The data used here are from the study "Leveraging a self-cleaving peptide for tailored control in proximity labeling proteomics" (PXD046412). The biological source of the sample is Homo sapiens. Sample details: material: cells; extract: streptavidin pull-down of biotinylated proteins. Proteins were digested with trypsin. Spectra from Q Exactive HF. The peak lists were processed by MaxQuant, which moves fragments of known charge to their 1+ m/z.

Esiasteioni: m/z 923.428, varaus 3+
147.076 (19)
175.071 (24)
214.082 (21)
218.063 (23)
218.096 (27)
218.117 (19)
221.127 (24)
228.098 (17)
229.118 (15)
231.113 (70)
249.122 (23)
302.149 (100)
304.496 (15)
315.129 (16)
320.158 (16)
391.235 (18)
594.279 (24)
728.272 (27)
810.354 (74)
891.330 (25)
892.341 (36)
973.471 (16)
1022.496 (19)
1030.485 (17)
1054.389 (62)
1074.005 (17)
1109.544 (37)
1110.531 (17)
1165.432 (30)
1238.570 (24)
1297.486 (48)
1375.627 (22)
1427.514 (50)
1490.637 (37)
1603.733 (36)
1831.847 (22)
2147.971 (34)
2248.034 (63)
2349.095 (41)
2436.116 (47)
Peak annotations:
147.076  a2
175.071  b2
214.082  b3-H2O
229.118  int. DI
315.129  b4-H2O
594.279  y6
810.354  y8
1022.496  y10
1030.485  y19++
1074.005  y20++
1109.544  y11
1238.570  y12
1375.627  y13
1490.637  y14
1603.733  y15
1831.847  y17
2248.034  y21
2349.095  b23
2436.116  y23
Matches:
* SSGTSTTSDIEVLDHESVISESSASSR, 0.99
Modifications: none
Elemental formula: C110H182N32O51
Theoretical neutral mass: 2767.2632 Da
Explained intensity: 45%
Protein: TATA element modulatory factor (TMF1, P82094)
Location: 250-276
Taxon: Homo sapiens
Observed mass: 2767.262 Da
Peptide ends: one end was not made by the enzyme
Order not fixed by the main ion series: G3-T4, S5-T6, D9-I10, E11-V12, V18-I19, S20-E21, A24-R27